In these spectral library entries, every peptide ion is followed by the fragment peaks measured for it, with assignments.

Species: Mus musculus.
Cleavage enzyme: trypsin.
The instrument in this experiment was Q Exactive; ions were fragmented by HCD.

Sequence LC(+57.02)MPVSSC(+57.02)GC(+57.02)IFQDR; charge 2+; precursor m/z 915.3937
120.081:10 (Imm-F),
129.103:9,
133.043:13 (Imm-C(cam)),
143.118:22,
169.134:31,
171.113:31,
173.128:18,
175.119:56 (y1),
197.128:15,
199.108:10,
201.124:18,
212.104:20,
213.069:8,
227.102:17,
230.114:8,
240.080:9,
241.065:9,
257.106:28,
258.089:30,
272.171:27,
274.122:55 (b2),
274.187:26,
284.160:9 (internal PVS),
294.182:12,
310.085:13,
323.134:15,
341.145:18,
355.105:16,
358.170:8,
372.133:46,
375.234:10,
387.189:9,
418.205:8 (y3),
488.317:18,
504.318:32,
509.236:9,
540.760:8,
565.271:15 (y4),
617.361:14,
729.380:8,
730.456:18,
829.509:9,
838.408:16,
883.907:11,
893.415:8,
895.410:15 (y7),
905.930:8,
906.432:10,
951.498:16,
1055.440:15 (y8),
1074.547:46,
1102.613:48,
1142.474:25 (y9),
1187.633:16,
1213.635:9,
1229.505:66 (y10),
1231.664:44,
1280.661:13,
1328.581:16 (y11),
1360.687:18,
1373.718:10,
1425.623:71 (y12),
1457.749:100,
1571.793:15
Confidence in the match: 0.99

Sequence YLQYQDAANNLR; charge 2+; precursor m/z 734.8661
120.081:35,
129.066:17,
129.102:53,
130.086:15,
133.043:44,
136.076:100 (Imm-Y),
147.113:21,
158.092:10 (y1-17),
169.061:11,
175.119:52 (y1),
183.113:16,
185.092:10,
185.165:11,
186.087:12,
187.144:49,
199.181:12,
201.123:35,
203.103:16,
213.086:15,
215.139:17,
226.118:10,
228.134:10,
229.118:44,
231.096:16,
232.110:10,
240.098:15,
249.159:52 (a2),
258.110:12 (internal DAA),
258.142:11,
277.154:13 (b2),
300.156:31,
314.135:10,
343.162:11,
402.245:12 (y3),
405.211:10 (b3),
502.252:18,
531.287:10,
574.273:13,
628.310:20,
658.365:35 (y6),
663.325:16,
668.349:38,
670.350:10,
712.331:17,
773.391:28 (y7),
781.428:10,
785.370:10,
835.362:11,
855.439:22,
895.474:17,
896.466:10,
898.460:10,
901.451:28 (y8),
947.473:12,
948.421:26,
950.398:15,
1029.510:15,
1055.503:31,
1064.511:38 (y9),
1092.490:12,
1175.538:11 (y10-17),
1192.564:15 (y10),
1239.614:10,
1240.612:13
Confidence in the match: 0.99

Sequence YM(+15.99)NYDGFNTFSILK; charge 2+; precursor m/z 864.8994
120.081:19 (Imm-F),
123.080:11,
129.065:3,
129.102:16 (y1-18),
130.086:5 (y1-17),
136.039:3,
136.076:75 (Imm-Y),
137.096:3,
141.090:3,
147.113:16 (y1),
169.086:4,
198.088:2 (internal NT-18),
201.124:2 (internal SI),
216.098:7 (internal NT),
217.063:3,
219.112:13,
230.081:100,
233.092:3,
242.149:3,
244.166:21,
247.107:18 (b2-64),
250.119:3,
251.102:8 (internal YD-28),
258.108:4,
260.196:17 (y2),
262.086:5 (internal M(+15.99)N),
279.097:4 (internal YD),
294.075:3,
302.312:12,
311.106:28 (b2),
318.142:5,
333.153:2,
336.117:3 (internal YDG),
361.150:11 (b3-64),
363.169:4 (internal FNT),
373.282:4 (y3),
425.147:15 (b3),
460.313:17 (y4),
505.205:10,
517.196:3,
535.208:3,
541.202:10,
545.274:2,
552.247:2,
607.382:8 (y5),
629.247:3,
635.252:2,
700.264:9,
706.281:3,
708.282:3,
708.429:8 (y6),
709.267:3,
720.268:3,
736.794:11,
751.289:3,
759.797:13,
760.287:3,
822.468:11 (y7),
833.334:5,
1026.564:16 (y9),
1141.577:14 (y10),
1304.632:8 (y11),
1305.664:2,
1418.693:11 (y12)
Confidence in the match: 0.99